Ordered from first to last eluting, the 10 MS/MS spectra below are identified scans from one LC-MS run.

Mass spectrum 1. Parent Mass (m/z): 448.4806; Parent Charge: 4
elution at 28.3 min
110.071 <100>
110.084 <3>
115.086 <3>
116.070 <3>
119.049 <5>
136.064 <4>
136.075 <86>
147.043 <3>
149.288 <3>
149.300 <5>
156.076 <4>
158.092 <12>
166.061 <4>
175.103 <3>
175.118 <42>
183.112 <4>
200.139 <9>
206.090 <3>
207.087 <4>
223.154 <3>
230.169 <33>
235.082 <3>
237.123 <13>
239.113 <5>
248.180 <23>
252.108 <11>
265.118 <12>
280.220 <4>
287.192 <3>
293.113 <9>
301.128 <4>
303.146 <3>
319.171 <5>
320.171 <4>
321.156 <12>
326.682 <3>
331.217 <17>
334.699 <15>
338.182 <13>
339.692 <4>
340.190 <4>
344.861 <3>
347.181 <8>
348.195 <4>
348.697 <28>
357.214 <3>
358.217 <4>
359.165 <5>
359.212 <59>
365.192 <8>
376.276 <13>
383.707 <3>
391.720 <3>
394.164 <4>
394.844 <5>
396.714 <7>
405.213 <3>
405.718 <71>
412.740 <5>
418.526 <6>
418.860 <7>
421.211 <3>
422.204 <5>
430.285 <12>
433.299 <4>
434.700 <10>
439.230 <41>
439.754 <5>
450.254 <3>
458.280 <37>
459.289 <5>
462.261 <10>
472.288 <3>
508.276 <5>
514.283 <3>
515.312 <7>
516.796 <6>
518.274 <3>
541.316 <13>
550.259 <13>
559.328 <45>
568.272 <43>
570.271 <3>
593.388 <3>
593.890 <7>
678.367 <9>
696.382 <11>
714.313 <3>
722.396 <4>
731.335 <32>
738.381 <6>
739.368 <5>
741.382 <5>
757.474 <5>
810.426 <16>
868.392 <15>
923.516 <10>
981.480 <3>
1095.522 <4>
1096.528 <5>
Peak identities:
175.118,y1
338.182,y2
439.230,y3
568.272,y4
731.335,y5
868.392,y6
434.700,y6^2
981.480,y7
1095.522,y8
359.212,b1
458.280,b2
559.328,b3
696.382,b4
348.697,b4^2
810.426,b5
405.718,b5^2
923.516,b6
462.261,b6^2
158.092,y1-17
320.171,y2-18
321.156,y2-17
422.204,y3-17
550.259,y4-18
714.313,y5-17
541.316,b3-18
339.692,b4-18^2
396.714,b5-18^2
331.217,a1
430.285,a2
237.123,int. TY-28
239.113,int. TH
252.108,int. HN
265.118,int. TY
293.113,int. YE
301.128,int. HY
365.192,int. HNI
110.071,immonium H
136.075,immonium Y
230.169,intact tag
Potential peptides: {"[TMT6plex]-EVTHNIHYETYR": "high"}
Modifications: a TMT 6/10/11-plex tag on the N-terminus | Precursor error: -1.0 ppm | Order not shown by the fragments: none

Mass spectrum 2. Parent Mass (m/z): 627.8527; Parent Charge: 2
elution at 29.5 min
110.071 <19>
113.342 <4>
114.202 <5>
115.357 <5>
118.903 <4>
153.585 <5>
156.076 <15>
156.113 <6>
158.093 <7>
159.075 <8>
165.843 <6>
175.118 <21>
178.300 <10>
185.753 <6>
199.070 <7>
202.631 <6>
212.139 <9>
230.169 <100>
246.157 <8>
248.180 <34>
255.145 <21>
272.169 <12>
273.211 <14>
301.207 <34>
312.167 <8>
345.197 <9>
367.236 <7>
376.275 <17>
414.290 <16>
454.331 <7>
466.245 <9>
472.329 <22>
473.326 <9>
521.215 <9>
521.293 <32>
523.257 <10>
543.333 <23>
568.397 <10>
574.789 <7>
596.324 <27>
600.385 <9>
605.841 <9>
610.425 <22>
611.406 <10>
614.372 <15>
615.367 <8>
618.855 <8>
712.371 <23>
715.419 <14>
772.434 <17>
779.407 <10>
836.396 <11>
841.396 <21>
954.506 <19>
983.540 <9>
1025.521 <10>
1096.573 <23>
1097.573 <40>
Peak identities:
175.118,y1
272.169,y2
712.371,y8
954.506,y10
301.207,b1
414.290,b2
543.333,b3
614.372,b4
715.419,b5
772.434,b6
983.540,b9
158.093,y1-17
255.145,y2-17
312.167,y3-17
466.245,y5-17
523.257,y6-17
273.211,a1
618.855,precursor-18^2
230.169,intact tag
Potential peptides: {"[TMT6plex]-ALEATGPGGPR": "high"}
Modifications: a TMT 6/10/11-plex tag on the N-terminus | Precursor error: -1.8 ppm | Order not shown by the fragments: P7-G9

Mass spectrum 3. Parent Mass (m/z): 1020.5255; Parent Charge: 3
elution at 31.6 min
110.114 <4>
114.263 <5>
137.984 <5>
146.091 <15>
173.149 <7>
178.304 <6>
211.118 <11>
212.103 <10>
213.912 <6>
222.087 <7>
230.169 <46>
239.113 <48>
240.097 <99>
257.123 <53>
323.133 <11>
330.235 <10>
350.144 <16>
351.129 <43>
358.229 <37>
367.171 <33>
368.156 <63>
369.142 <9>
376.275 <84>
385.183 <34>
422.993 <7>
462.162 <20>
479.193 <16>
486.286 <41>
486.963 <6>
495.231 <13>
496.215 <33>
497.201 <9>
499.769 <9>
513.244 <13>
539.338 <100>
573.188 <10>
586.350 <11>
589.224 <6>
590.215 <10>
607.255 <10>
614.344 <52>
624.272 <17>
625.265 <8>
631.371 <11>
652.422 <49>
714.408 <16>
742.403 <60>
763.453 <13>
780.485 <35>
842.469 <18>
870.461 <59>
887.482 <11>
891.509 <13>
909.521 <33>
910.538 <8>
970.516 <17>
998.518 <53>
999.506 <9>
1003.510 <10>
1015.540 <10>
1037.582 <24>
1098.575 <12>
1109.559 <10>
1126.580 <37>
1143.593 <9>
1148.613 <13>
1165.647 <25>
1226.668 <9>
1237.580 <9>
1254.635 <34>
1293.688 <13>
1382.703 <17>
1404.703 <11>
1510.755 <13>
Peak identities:
376.275,y1
539.338,y2
652.422,y3
780.485,y4
909.521,y5
1037.582,y6
1165.647,y7
1293.688,y8
358.229,b1
486.286,b2
614.344,b3
742.403,b4
870.461,b5
998.518,b6
1126.580,b7
1254.635,b8
1382.703,b9
1510.755,b10
763.453,y4-17
891.509,y5-18
1148.613,y7-17
1109.559,b7-17
330.235,a1
586.350,a3
714.408,a4
842.469,a5
257.123,int. QQ
385.183,int. QQQ
513.244,int. QQQQ
230.169,intact tag
Potential peptides: {"[TMT6plex]-QQQQQQQQQQQQQQQEQLYK[TMT6plex]": "high"}
Modifications: a TMT 6/10/11-plex tag on the N-terminus and a TMT 6/10/11-plex tag on K20 | Precursor error: -1.3 ppm | Order not shown by the fragments: none

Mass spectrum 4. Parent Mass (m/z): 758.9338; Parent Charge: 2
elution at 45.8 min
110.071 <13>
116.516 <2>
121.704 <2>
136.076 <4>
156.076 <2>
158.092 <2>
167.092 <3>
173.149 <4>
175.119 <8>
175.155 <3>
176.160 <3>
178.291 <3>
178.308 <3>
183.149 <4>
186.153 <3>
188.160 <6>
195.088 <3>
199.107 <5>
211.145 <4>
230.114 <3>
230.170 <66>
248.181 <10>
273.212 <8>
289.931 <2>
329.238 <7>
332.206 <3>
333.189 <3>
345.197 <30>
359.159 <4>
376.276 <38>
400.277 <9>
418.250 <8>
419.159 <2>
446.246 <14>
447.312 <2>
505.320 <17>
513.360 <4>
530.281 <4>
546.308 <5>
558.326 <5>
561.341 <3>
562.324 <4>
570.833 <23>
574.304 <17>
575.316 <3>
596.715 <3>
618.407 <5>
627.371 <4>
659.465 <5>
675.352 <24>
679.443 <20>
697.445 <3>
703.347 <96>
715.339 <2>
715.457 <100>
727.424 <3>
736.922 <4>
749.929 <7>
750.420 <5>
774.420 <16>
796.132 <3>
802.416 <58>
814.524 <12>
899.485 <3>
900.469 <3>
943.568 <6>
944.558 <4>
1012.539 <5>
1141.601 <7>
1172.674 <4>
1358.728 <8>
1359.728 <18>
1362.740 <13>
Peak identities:
376.276,y1
505.320,y2
618.407,y3
715.457,y4
814.524,y5
943.568,y6
1172.674,y8
345.197,b1
446.246,b2
574.304,b3
703.347,b4
802.416,b5
1141.601,b8
697.445,y4-18
418.250,a2
546.308,a3
675.352,a4
774.420,a5
749.929,precursor-18^2
750.420,precursor-17^2
183.149,int. PL-28
211.145,int. PL
230.114,int. TQ
359.159,int. TQE
230.170,intact tag
Potential peptides: {"[TMT6plex]-DTQEVPLEK[TMT6plex]": "high"}
Modifications: a TMT 6/10/11-plex tag on the N-terminus and a TMT 6/10/11-plex tag on K9 | Precursor error: -1.3 ppm | Order not shown by the fragments: none

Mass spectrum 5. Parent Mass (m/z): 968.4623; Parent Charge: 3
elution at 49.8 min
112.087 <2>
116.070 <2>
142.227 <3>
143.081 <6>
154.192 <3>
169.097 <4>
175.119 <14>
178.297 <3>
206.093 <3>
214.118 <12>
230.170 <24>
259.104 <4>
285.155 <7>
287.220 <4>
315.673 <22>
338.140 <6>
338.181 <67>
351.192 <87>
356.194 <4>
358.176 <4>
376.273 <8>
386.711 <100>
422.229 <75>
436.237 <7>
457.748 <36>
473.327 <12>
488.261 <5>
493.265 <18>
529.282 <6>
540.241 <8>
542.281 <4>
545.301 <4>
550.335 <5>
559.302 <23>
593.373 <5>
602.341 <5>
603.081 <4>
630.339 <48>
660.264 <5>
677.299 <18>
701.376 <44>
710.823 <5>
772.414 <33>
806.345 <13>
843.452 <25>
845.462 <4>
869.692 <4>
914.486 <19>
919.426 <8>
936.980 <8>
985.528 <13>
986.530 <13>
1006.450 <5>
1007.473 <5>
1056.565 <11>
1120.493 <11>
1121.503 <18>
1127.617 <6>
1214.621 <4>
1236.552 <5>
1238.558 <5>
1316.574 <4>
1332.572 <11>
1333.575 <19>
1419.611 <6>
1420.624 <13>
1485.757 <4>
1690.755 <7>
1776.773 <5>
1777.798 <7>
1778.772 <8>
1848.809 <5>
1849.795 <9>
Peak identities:
175.119,y1
338.181,y2
540.241,y4
677.299,y5
806.345,y6
919.426,y7
1006.450,y8
1120.493,y9
1332.572,y11
1419.611,y12
1776.773,y17
488.261,b4
559.302,b5
630.339,b6
701.376,b7
772.414,b8
843.452,b9
914.486,b10
985.528,b11
1056.565,b12
1214.621,b14
602.341,a6
214.118,int. AAA
259.104,int. SGGG
285.155,int. AAAA
112.087,immonium R-17
230.170,intact tag
986.530,b11 iso1
Potential peptides: {"[TMT6plex]-GGGSAAAAAAAAASGGGVSPDNSIEHSDYR": "high"}
Modifications: a TMT 6/10/11-plex tag on the N-terminus | Precursor error: +0.2 ppm | Order not shown by the fragments: G1-S4, G15-V18, P20-D21, S27-D28

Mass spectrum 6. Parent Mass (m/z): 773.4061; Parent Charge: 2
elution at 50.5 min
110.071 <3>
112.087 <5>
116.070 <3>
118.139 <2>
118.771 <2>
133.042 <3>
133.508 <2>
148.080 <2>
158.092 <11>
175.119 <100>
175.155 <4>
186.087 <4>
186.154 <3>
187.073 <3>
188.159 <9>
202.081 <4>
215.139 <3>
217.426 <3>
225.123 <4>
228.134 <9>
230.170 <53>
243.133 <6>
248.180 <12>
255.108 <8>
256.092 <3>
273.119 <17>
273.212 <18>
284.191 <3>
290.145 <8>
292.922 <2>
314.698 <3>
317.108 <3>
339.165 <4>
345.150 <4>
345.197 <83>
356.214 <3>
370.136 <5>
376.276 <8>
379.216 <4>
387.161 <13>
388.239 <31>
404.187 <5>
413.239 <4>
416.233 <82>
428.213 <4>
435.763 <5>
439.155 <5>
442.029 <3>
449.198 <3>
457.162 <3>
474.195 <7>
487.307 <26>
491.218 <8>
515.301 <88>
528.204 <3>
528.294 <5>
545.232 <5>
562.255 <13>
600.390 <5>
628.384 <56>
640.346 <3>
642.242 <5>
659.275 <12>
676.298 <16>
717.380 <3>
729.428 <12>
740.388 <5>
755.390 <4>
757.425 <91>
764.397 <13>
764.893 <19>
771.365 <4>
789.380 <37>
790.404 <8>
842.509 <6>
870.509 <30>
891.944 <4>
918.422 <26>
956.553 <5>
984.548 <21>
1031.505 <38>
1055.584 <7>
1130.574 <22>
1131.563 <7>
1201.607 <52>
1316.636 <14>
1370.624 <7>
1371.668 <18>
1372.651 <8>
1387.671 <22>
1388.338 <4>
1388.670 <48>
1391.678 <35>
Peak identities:
175.119,y1
290.145,y2
404.187,y3
491.218,y4
562.255,y5
676.298,y6
789.380,y7
918.422,y8
1031.505,y9
1130.574,y10
1201.607,y11
345.197,b1
416.233,b2
515.301,b3
628.384,b4
757.425,b5
870.509,b6
984.548,b7
1055.584,b8
158.092,y1-17
273.119,y2-17
387.161,y3-17
474.195,y4-17
545.232,y5-17
659.275,y6-17
771.365,y7-18
388.239,a2
487.307,a3
600.390,a4
729.428,a5
842.509,a6
956.553,a7
764.397,precursor-18^2
764.893,precursor-17^2
186.087,int. NA
202.081,int. SN
215.139,int. LE-28
225.123,int. LE-18
228.134,int. LN
243.133,int. LE
317.108,int. SND
356.214,int. LEL
413.239,int. AVLE
428.213,int. ELNA
112.087,immonium R-17
230.170,intact tag
Potential peptides: {"[TMT6plex]-DAVLELNASNDR": "high"}
Modifications: a TMT 6/10/11-plex tag on the N-terminus | Precursor error: -1.4 ppm | Order not shown by the fragments: none

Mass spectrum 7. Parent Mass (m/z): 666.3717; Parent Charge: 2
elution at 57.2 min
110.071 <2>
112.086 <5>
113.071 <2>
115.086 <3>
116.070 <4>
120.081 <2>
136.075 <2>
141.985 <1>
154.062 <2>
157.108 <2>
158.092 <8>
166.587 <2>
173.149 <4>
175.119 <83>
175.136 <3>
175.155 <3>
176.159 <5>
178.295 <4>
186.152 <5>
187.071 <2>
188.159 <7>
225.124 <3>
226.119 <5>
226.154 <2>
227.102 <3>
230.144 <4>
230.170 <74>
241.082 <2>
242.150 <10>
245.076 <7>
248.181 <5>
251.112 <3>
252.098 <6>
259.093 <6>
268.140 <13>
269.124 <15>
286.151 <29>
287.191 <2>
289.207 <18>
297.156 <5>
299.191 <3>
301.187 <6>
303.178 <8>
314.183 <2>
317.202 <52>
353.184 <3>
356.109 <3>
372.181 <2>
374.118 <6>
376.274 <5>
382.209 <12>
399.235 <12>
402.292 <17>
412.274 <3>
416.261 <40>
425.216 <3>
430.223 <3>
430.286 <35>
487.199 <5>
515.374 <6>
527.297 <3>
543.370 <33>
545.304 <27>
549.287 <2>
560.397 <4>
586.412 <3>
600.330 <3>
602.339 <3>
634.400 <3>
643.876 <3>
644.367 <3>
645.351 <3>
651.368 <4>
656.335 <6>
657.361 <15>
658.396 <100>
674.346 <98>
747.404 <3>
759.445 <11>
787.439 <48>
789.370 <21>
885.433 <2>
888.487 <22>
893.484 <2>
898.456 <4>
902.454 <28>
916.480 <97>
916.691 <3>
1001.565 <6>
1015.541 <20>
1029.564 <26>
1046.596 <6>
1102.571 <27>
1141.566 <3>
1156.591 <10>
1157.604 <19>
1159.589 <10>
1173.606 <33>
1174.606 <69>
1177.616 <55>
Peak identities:
175.119,y1
303.178,y2
416.261,y3
545.304,y4
674.346,y5
789.370,y6
902.454,y7
1015.541,y8
317.202,b1
430.286,b2
543.370,b3
658.396,b4
787.439,b5
916.480,b6
1029.564,b7
157.108,y1-18
158.092,y1-17
286.151,y2-17
399.235,y3-17
527.297,y4-18
656.335,y5-18
885.433,y7-17
412.274,b2-18
289.207,a1
402.292,a2
515.374,a3
759.445,a5
888.487,a6
1001.565,a7
657.361,precursor-18^2
241.082,int. EE-18
242.150,int. LQ
245.076,int. DE
259.093,int. EE
356.109,int. DEE-18
374.118,int. DEE
487.199,int. LDEE
112.086,immonium R-17
230.170,intact tag
Potential peptides: {"[TMT6plex]-SILDEELQR": "high"}
Modifications: a TMT 6/10/11-plex tag on the N-terminus | Precursor error: -0.5 ppm | Order not shown by the fragments: none

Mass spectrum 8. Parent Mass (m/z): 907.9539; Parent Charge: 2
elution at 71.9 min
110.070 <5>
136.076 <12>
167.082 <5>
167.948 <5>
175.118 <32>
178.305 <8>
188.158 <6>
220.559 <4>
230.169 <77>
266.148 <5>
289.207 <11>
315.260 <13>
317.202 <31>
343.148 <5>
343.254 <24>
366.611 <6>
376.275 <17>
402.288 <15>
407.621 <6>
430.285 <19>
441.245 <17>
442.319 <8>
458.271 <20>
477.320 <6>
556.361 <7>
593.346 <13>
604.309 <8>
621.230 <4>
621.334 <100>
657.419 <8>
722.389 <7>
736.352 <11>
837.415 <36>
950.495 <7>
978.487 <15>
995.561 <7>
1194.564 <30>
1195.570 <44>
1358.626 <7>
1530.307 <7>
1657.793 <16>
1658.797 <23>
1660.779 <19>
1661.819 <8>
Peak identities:
175.118,y1
458.271,y4
621.334,y5
736.352,y6
978.487,y8
317.202,b1
430.285,b2
593.346,b3
722.389,b4
837.415,b5
950.495,b6
1194.564,b8
441.245,y4-17
604.309,y5-17
289.207,a1
402.288,a2
136.076,immonium Y
230.169,intact tag
1195.570,b8 iso1
Potential peptides: {"[TMT6plex]-SLYEDLEDYPSVR": "high"}
Modifications: a TMT 6/10/11-plex tag on the N-terminus | Precursor error: -0.2 ppm | Order not shown by the fragments: P10-V12

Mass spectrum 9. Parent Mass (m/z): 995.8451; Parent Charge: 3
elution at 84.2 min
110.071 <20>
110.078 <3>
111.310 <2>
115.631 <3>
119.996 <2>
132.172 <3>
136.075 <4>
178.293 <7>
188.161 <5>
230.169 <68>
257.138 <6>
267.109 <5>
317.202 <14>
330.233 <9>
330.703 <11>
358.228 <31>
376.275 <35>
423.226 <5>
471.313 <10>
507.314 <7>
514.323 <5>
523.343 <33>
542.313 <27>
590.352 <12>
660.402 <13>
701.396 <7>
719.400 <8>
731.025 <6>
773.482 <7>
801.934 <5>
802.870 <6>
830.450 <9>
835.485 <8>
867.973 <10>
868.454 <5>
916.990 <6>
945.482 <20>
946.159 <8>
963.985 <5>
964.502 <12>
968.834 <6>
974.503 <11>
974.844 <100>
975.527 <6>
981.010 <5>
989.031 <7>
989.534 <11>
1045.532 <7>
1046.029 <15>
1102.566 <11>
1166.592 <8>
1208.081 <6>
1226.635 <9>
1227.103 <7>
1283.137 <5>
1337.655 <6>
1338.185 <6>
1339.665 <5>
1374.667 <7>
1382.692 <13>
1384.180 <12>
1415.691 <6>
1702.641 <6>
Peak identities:
376.275,y1
507.314,y2
964.502,y12^2
358.228,b1
471.313,b2
701.396,b4
830.450,b5
945.482,b6
981.010,b13^2
1045.532,b14^2
1166.592,b16^2
590.352,y3-64
719.400,y4-64
330.233,a1
230.169,intact tag
1046.029,b14^2 iso1
Potential peptides: {"[TMT6plex]-QITEEDLEGK[TMT6plex]TEEEIEM[Oxidation]MK[TMT6plex]": "fairly high"}
Modifications: a TMT 6/10/11-plex tag on the N-terminus, a TMT 6/10/11-plex tag on K10, oxidation on M17 and a TMT 6/10/11-plex tag on K19 | Precursor error: -1.5 ppm | Order not shown by the fragments: T3-E4, E8-E13, I15-E16

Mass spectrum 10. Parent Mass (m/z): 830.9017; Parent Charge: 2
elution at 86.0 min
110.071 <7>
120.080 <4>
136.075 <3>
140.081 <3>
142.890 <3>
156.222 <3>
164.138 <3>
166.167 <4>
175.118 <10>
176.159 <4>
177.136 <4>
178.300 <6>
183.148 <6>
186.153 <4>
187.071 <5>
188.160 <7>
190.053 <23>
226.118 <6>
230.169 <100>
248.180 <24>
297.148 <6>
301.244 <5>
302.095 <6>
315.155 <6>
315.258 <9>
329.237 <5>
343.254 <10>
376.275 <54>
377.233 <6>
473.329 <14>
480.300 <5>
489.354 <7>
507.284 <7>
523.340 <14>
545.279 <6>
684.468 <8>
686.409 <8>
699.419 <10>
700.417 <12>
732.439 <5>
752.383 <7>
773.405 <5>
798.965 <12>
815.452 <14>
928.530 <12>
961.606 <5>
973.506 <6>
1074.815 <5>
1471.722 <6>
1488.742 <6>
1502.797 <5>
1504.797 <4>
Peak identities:
376.275,y1
523.340,y2
686.409,y3
815.452,y4
928.530,y5
190.053,b1
302.095,int. EDG
120.080,immonium F
136.075,immonium Y
230.169,intact tag
Potential peptides: {"[Acetyl]-M[Oxidation]EDGELIEYFK[TMT6plex]": "fairly high"}
Modifications: acetylation on the N-terminus, oxidation on M1 and a TMT 6/10/11-plex tag on K11 | Precursor error: -1.0 ppm | Order not shown by the fragments: E2-L6

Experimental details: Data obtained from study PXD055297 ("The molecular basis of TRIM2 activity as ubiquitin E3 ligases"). The study's record names Homo sapiens and Mus musculus. Experimental condition: method: TMT isobaric labelling, high pH reversed-phase fractionation, nanoLC-MS/MS DDA; fraction: fraction 7. Cleaved with trypsin. Fragmentation technique: HCD.